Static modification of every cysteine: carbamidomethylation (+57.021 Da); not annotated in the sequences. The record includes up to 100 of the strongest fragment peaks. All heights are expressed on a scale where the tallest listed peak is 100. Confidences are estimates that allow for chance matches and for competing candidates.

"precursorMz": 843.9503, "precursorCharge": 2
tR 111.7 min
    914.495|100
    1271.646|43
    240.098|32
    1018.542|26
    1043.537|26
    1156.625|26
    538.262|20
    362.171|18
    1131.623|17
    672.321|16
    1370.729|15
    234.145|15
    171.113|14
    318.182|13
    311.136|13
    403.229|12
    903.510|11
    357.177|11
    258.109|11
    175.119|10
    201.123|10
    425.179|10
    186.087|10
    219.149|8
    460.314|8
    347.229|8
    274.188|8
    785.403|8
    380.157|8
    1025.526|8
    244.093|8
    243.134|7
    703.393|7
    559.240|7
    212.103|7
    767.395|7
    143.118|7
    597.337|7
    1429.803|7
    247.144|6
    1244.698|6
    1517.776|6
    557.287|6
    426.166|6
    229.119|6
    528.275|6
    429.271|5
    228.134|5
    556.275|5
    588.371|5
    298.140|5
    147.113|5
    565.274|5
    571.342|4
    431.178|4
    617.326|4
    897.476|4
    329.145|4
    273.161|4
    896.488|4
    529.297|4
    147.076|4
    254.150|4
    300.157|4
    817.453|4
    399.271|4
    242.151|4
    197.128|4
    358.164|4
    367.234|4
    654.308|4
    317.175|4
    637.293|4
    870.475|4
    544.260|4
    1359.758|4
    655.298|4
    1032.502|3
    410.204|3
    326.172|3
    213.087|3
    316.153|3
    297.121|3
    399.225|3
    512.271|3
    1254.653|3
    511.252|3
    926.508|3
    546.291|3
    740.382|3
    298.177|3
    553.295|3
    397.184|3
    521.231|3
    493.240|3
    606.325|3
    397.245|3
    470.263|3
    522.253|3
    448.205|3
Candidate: EQANLIDSLDQLISK 0.99
PTMs: none
Elemental formula: C72H123N19O27
Backbone bonds with an ion: 12 of 14
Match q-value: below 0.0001
Residues whose order the peaks leave open: E1-Q2, S8-L9
Peaks accounted for:
* 147.113 = y1
* 234.145 = y2
* 347.229 = y3
* 460.314 = y4
* 588.371 = y5
* 703.393 = y6
* 903.510 = y8
* 1018.542 = y9
* 1131.623 = y10
* 1244.698 = y11
* 1429.803 = y13
* 258.109 = b2
* 329.145 = b3
* 556.275 = b5
* 571.342 = y5-NH3
* 240.098 = b2-H2O
* 311.136 = b3-H2O
* 425.179 = b4-H2O
* 426.166 = b4-NH3
* 538.262 = b5-H2O
* 528.275 = a5
* 357.177 = int. LDQ
* 431.178 = int. DSLD
* 470.263 = int. LDQL

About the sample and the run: Enzyme: trypsin. Tandem mass spectra were obtained on Orbitrap Fusion Lumos.